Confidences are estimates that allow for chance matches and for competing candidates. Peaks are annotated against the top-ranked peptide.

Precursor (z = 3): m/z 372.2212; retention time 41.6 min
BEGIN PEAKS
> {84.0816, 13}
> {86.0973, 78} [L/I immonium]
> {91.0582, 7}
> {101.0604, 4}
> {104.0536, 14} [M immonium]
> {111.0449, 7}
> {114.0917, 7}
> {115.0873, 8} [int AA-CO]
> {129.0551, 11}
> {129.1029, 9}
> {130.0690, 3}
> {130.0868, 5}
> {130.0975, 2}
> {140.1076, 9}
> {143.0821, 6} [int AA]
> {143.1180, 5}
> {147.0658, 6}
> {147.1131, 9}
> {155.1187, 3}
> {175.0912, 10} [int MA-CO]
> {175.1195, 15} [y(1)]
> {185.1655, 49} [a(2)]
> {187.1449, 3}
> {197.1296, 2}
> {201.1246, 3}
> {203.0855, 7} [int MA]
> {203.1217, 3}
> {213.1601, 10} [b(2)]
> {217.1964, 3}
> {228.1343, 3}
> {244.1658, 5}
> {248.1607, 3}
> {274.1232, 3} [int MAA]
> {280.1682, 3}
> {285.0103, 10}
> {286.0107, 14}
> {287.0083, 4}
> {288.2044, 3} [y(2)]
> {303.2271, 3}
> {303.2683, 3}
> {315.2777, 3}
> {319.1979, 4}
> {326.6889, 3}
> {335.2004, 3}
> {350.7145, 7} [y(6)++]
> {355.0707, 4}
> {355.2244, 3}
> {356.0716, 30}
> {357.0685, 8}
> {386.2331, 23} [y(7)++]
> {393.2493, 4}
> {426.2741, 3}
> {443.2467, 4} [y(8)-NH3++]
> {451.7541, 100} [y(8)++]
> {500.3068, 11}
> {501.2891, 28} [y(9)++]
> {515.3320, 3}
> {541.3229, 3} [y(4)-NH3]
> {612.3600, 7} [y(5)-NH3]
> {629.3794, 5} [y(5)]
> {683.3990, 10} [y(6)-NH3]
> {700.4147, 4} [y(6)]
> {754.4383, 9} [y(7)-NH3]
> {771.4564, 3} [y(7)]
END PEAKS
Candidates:
#1 LVMAAANRLR	confident, 99%
Modifications: none
Elemental formula: C47H87N17O12S
Share of listed intensity explained: 63%
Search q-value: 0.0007
Protein match: Trifunctional enzyme subunit beta, mitochondrial (HADHB, P55084)
Location: 437-446
Measured neutral mass: 1113.642 Da
Residues the ladder does not order: A6-R8

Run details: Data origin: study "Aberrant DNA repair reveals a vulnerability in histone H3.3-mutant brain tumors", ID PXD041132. Material from Homo sapiens was analysed. The sample: strain: U2OS; material: cells (histone gel bands from total extract). Proteins were cut into peptides with trypsin. Mass spectrometer: Q Exactive HF. Fragmentation method: HCD.